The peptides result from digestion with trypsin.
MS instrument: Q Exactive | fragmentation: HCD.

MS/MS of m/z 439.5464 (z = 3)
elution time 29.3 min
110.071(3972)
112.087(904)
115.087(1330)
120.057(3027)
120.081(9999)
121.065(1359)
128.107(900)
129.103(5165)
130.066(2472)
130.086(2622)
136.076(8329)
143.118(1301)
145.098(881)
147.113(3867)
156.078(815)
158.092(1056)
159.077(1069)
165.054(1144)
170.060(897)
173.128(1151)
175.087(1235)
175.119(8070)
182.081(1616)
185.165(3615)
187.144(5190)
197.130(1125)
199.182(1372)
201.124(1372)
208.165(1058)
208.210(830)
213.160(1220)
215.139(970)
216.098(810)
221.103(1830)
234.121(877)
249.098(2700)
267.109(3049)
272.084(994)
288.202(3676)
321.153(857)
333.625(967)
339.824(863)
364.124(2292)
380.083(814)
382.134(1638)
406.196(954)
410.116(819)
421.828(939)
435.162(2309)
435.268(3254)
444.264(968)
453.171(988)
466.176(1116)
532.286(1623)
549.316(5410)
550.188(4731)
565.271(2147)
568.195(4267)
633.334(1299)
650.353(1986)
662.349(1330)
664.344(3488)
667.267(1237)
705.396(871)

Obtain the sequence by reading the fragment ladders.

In neutral form, the 3+ precursor at m/z 439.5464 has a mass of 1315.617 Da.

In the y series, reading runs from the C-terminus and begins at water plus a proton (19.018):
y1 175.119: +156.101 = R
y2 288.202: +113.083 = L/I
y3 435.268: +147.066 = F
y4 549.316: +114.048 = N
y5 650.353: +101.037 = T
What is left from the last y ion to MH+: 666.27 = a stretch that the mass alone does not identify

b ladder, starting at 1.007 for a proton, read from the N-terminus:
b2 267.109: +266.102 = possibly E + H
b3 382.134: +115.025 = perhaps D
b4 453.171: +71.037 = A
b5 568.195: +115.024 = D
b6 667.267: +99.072 = V

Sequence with mass gaps: (266.102 Da)(115.025 Da)ADVTNFLR. Each L may be isoleucine.

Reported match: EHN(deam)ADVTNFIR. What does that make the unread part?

- EH: calculated 266.102, observed 266.102
- N(deam): calculated 115.027, observed 115.025
The whole peptide comes to 1315.616 Da, against 1315.617 measured.

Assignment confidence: confident
Fragment annotation: immonium F (120.081); y(1) (175.119); y(4) (549.316); b(5)-H2O (550.188); b(5) (568.195); immonium H (110.071); y(2) (288.202); y(3) (435.268); b(2) (267.109); b(2)-H2O (249.098); b(4)-H2O (435.162); b(3)-H2O (364.124); y(5) (650.353); b(3) (382.134); y(4)-NH3 (532.286); VT internal (201.124); y(5)-NH3 (633.334); b(6) (667.267); VT-CO internal (173.128); y(1)-NH3 (158.092); b(4) (453.171); immonium R-NH3 (112.087); TN internal (216.098)